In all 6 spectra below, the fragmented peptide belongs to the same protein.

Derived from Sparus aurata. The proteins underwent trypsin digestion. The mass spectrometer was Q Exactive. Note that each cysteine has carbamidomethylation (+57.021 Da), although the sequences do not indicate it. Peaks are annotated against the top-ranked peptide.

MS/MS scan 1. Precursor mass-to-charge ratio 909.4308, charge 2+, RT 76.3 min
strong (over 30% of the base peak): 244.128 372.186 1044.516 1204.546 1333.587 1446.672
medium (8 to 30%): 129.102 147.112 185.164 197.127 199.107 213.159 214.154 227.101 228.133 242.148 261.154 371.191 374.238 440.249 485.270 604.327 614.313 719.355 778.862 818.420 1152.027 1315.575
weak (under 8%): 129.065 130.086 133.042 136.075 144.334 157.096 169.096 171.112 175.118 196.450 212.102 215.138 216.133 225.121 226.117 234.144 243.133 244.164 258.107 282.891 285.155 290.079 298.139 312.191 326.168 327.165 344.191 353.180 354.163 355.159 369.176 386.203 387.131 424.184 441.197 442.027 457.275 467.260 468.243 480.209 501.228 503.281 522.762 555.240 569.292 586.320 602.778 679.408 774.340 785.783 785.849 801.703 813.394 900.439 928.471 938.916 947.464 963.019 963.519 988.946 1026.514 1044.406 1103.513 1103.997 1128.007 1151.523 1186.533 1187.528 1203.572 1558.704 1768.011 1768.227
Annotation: {"1044.516": "y10", "1333.587": "y12", "372.186": "b4", "1204.546": "y11", "244.128": "b3", "1446.672": "y13", "719.355": "y7", "374.238": "y4", "228.133": "internal VQ", "604.327": "y6", "1315.575": "b12", "485.270": "b5", "199.107": "internal PE-CO", "129.102": "y1-H2O", "242.148": "internal QI", "214.154": "internal QI-CO", "818.420": "y8", "371.191": "internal QIE", "778.862": "y14-H2O++", "147.112": "y1", "614.313": "b6", "227.101": "internal PE", "503.281": "y5", "133.042": "imm C(cam)", "457.275": "a5", "290.079": "internal EC", "216.133": "a3", "344.191": "a4", "285.155": "internal GVQ", "468.243": "b5-NH3", "441.197": "internal PEVD", "522.762": "y10++", "1187.528": "y11-NH3", "1186.533": "y11-H2O", "1026.514": "y10-H2O", "130.086": "y1-NH3", "215.138": "internal IE-CO", "947.464": "y9", "774.340": "b7", "226.117": "b3-H2O", "355.159": "b4-NH3", "467.260": "b5-H2O", "171.112": "internal GL", "243.133": "internal IE", "157.096": "internal GV", "387.131": "internal ECP", "326.168": "internal PEV", "602.778": "y11++", "353.180": "internal QIE-H2O", "586.320": "y6-H2O", "225.121": "internal IE-H2O"}
Interpretation: SGVQIECPEVDTEGGLK, probability 0.99

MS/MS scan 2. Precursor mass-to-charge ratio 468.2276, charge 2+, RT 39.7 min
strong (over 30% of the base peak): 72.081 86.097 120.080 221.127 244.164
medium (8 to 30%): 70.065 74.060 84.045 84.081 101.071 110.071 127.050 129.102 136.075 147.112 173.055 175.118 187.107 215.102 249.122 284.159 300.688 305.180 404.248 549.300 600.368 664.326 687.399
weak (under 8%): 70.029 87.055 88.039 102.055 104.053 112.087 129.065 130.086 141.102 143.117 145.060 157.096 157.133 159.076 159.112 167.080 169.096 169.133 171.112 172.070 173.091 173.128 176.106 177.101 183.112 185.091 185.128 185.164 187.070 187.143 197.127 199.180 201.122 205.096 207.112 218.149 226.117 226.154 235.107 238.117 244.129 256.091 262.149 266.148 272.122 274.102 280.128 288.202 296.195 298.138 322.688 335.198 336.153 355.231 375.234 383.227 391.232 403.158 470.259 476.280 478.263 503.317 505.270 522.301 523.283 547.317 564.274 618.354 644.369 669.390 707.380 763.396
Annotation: {"72.081": "imm V", "244.164": "y2", "120.080": "imm F", "70.065": "imm P", "664.326": "y6", "147.112": "y1", "129.102": "y1-H2O", "84.081": "imm K-NH3", "173.055": "b2", "549.300": "y5", "130.086": "y1-NH3", "226.154": "y2-H2O", "145.060": "a2", "88.039": "imm D", "391.232": "y3", "478.263": "y4", "274.102": "internal DAS", "763.396": "y7", "256.091": "internal DAS-H2O", "266.148": "y5-H2O++", "244.129": "a3", "272.122": "b3"}
Interpretation: GDVDASFPK, probability 0.99

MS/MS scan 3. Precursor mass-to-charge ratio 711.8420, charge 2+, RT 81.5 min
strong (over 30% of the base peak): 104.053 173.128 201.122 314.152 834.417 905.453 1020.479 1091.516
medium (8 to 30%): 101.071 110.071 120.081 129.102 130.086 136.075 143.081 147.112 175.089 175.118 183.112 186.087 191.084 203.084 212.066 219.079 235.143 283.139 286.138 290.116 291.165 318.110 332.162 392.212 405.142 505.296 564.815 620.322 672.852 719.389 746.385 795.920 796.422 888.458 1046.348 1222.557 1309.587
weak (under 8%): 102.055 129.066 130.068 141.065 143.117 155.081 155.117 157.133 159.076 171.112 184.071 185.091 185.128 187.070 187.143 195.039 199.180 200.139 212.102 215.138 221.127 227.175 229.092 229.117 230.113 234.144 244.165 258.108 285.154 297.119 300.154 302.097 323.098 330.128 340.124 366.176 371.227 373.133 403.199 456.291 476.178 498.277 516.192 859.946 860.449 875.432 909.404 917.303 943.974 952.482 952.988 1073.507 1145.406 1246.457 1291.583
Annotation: {"104.053": "imm M", "1020.479": "y10", "1091.516": "y11", "201.122": "b2", "905.453": "y9", "173.128": "a2", "314.152": "b3-H2O", "834.417": "y8", "392.212": "y4", "1309.587": "y13", "620.322": "y6", "129.102": "y1-H2O", "719.389": "y7", "1222.557": "y12", "191.084": "internal SM-CO", "505.296": "y5", "175.089": "internal MA-CO", "219.079": "internal SM", "147.112": "y1", "291.165": "y3", "318.110": "internal MAD", "183.112": "b2-H2O", "203.084": "internal MA", "286.138": "internal ADV", "332.162": "b3", "130.086": "y1-NH3", "290.116": "internal SMA", "405.142": "internal SMAD", "187.070": "internal AD", "229.117": "internal DL", "215.138": "internal LT", "159.076": "internal TG", "1073.507": "y11-H2O", "187.143": "internal LT-CO", "373.133": "internal ADAD", "1291.583": "y13-H2O", "234.144": "y2", "403.199": "b4", "302.097": "internal DAD", "330.128": "internal DVD", "258.108": "internal ADA", "141.065": "internal TG-H2O"}
Interpretation: ISMADADVDLTGSK, probability 0.99

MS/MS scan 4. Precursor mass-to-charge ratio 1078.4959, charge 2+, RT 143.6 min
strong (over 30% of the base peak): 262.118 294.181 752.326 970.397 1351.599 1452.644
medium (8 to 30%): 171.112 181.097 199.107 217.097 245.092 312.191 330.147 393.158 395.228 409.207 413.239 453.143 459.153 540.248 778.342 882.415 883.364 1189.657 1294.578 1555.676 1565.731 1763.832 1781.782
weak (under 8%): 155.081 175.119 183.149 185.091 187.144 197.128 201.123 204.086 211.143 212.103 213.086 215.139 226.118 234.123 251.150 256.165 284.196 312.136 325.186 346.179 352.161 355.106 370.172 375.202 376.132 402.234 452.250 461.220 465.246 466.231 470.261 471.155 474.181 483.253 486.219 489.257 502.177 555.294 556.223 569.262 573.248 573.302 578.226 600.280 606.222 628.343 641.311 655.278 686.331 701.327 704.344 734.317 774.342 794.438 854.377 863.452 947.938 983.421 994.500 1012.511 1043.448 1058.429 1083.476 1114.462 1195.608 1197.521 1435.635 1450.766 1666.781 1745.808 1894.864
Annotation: {"752.326": "y6", "262.118": "b2", "1452.644": "y13", "1351.599": "y12", "294.181": "y2", "970.397": "y8", "1294.578": "y11", "1763.832": "y16", "199.107": "internal PT", "883.364": "y7", "459.153": "internal PDMD", "540.248": "y4", "181.097": "internal PT-H2O", "393.158": "b3", "409.207": "y3", "413.239": "internal PTIT", "330.147": "internal MPT", "171.112": "internal PT-CO", "245.092": "b2-NH3", "1565.731": "y14", "312.191": "internal PTI", "882.415": "y16++", "312.136": "internal MPT-H2O", "1083.476": "y9", "734.317": "y6-H2O", "213.086": "internal PD", "215.139": "internal TI", "212.103": "internal PN", "606.222": "internal PDMDF", "1666.781": "y15", "234.123": "a2", "1894.864": "y17", "376.132": "b3-NH3", "197.128": "internal TI-H2O", "185.091": "internal PD-CO", "947.938": "y17++", "686.331": "b6-H2O", "201.123": "internal IS", "655.278": "y5", "370.172": "internal TGPN", "187.144": "internal TI-CO", "470.261": "internal PTITG", "704.344": "b6", "155.081": "internal GP", "1197.521": "y10", "1745.808": "y16-H2O", "325.186": "internal PNI", "573.248": "b5-H2O"}
Interpretation: FNMPTITGPNISMPDMDFK, probability 0.99

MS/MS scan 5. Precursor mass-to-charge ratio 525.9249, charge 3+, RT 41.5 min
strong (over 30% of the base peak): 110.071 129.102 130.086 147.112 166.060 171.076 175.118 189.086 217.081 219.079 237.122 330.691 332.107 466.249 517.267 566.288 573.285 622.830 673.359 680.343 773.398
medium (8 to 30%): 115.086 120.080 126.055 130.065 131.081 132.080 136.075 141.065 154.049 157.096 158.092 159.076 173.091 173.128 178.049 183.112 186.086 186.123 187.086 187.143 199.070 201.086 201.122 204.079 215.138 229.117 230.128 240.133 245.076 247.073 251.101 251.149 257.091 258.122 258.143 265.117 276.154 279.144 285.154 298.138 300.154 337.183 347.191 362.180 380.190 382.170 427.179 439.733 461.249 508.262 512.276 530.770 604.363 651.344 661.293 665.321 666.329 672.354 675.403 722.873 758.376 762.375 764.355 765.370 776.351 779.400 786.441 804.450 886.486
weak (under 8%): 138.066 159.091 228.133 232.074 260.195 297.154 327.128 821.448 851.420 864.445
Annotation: {"680.343": "y12++", "566.288": "y10++", "330.691": "y5++", "189.086": "a2", "217.081": "b2", "332.107": "b3", "622.830": "y11++", "175.118": "y1", "466.249": "y8++", "530.770": "y9++", "158.092": "y1-NH3", "758.376": "y6-NH3", "427.179": "b4-H2O", "300.154": "internal DLA", "199.070": "b2-H2O"}
Interpretation: SEDLAEGVDVRTER, probability 0.99

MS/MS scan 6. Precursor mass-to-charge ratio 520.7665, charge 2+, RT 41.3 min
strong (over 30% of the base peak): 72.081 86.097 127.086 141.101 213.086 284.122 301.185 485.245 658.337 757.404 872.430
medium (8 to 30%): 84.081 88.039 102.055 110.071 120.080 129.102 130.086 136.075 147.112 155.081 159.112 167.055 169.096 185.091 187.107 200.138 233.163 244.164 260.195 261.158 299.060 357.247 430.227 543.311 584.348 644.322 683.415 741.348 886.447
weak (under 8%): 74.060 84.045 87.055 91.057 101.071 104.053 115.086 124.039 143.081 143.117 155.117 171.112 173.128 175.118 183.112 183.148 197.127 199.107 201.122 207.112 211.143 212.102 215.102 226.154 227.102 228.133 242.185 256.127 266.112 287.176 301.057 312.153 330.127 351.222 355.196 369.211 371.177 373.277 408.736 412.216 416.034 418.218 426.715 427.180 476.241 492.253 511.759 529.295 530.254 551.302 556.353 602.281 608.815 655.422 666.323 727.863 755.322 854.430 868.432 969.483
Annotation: {"485.245": "y9++", "872.430": "y8", "86.097": "imm L/I", "141.101": "a2", "213.086": "internal PD", "757.404": "y7", "301.185": "y3", "72.081": "imm V", "284.122": "b3", "658.337": "y6", "127.086": "internal GP-CO", "147.112": "y1", "155.081": "internal GP", "129.102": "y1-H2O", "169.096": "b2", "187.107": "internal DV-CO", "244.164": "y2", "84.081": "imm K-NH3", "185.091": "internal PD-CO", "430.227": "y4", "543.311": "y5", "130.086": "y1-NH3", "102.055": "imm E", "88.039": "imm D", "427.180": "internal PDVD", "84.045": "imm E-H2O", "312.153": "internal PDV", "969.483": "y9", "226.154": "y2-H2O", "412.216": "y4-H2O", "330.127": "internal DVD", "476.241": "y9-H2O++", "266.112": "b3-H2O", "256.127": "a3", "215.102": "internal DV", "511.759": "parent-H2O++"}
Interpretation: APDVDIEGPK, probability 0.98

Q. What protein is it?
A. AHNAK nucleoprotein (AHNAK, A0A671VWS5).